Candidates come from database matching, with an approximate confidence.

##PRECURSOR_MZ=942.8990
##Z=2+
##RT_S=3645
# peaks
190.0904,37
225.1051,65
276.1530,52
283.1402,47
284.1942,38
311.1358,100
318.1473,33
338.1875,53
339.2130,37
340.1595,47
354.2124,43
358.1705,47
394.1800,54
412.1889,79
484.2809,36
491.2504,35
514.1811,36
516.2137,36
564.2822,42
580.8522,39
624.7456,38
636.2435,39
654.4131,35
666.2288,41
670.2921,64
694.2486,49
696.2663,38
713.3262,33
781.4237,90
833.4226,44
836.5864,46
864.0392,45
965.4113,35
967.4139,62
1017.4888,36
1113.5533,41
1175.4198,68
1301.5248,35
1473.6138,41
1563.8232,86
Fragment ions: -
Peptide matches: not identified
Measured neutral mass: 1883.783 Da

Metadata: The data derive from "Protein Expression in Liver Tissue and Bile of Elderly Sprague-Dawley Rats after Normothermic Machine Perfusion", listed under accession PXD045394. The sample was prepared from Rattus norvegicus. The sample: strain: Sprague-Dawley; material: liver tissue. The proteins had been digested by trypsin. These spectra were measured on impact II.